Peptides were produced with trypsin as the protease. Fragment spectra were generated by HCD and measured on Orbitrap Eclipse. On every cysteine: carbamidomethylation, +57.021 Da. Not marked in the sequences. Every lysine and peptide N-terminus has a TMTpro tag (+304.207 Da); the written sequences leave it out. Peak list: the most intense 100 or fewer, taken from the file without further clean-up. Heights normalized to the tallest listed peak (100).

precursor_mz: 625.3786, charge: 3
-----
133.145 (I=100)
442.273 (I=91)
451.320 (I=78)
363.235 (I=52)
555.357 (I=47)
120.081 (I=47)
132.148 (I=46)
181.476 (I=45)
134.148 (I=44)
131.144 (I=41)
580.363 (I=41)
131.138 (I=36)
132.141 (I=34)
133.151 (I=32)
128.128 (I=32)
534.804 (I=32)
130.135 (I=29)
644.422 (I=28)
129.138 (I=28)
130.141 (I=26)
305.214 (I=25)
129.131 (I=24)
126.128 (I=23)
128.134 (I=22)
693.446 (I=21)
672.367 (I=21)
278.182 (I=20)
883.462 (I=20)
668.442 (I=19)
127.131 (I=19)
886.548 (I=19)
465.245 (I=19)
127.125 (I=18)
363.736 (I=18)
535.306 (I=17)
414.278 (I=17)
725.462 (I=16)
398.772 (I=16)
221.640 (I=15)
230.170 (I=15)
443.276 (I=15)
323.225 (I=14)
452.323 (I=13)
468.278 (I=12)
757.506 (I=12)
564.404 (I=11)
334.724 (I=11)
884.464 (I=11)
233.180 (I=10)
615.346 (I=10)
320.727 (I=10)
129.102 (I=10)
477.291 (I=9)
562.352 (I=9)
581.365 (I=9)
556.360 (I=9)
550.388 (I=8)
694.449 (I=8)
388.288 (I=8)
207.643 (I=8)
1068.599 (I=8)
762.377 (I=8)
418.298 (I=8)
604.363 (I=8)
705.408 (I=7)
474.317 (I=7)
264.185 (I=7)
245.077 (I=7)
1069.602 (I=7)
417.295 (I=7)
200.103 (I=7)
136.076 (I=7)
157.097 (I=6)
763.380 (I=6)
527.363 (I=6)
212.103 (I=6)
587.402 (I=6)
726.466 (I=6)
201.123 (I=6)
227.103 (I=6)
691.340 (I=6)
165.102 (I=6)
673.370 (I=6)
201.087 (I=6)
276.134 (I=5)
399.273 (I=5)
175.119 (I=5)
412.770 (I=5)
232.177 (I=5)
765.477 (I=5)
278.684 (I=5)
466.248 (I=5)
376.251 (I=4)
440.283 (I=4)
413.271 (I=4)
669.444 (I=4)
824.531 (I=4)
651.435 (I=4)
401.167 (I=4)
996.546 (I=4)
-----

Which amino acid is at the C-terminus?
It is lysine (K).

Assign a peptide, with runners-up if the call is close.
HLLGVEDLLQ[Deamidated]K (99%)

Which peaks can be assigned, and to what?
451.320 y1+, 580.363 y2+, 693.446 y3+, 442.273 b1+, 221.640 b1++, 555.357 b2+, 278.182 b2++, 668.442 b3+, 334.724 b3++, 725.462 b4+, 363.235 b4++, 824.531 b5+, 412.770 b5++, 477.291 b6++, 1068.599 b7+, 534.804 b7++, 562.352 y2-H2O+, 414.278 a1+, 527.363 a2+, 129.102 internal GV-CO, 157.097 internal GV, 245.077 internal ED, 401.167 internal GVED, 305.214 cleaved tag, 126.128 reporter, 127.125 reporter, 127.131 reporter, 128.128 reporter, 128.134 reporter, 129.131 reporter, 129.138 reporter, 130.135 reporter, 130.141 reporter, 131.138 reporter, 131.144 reporter, 132.141 reporter, 132.148 reporter, 133.145 reporter, 133.151 reporter, 134.148 reporter, 278.684 b2++ isotope, 363.736 b4++ isotope, 413.271 b5++ isotope, 443.276 b1+ isotope, 452.323 y1+ isotope, 535.306 b7++ isotope, 556.360 b2+ isotope, 581.365 y2+ isotope, 669.444 b3+ isotope, 694.449 y3+ isotope, 726.466 b4+ isotope, 1069.602 b7+ isotope

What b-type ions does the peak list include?
b1, b2, b3, b4, b5, b6 and b7.

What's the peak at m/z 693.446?
m/z 693.446 is due to y3+, that is, the last 3 residues (LQK), charge 1+.

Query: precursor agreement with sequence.
The calculated m/z equals 625.3796; accordingly, the error equals -1.6 ppm.

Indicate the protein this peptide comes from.
Spectrin beta chain, non-erythrocytic 1 (SPTBN1, Q01082, Homo sapiens), residues 559 to 569; it is shared, with other genes numbering 1.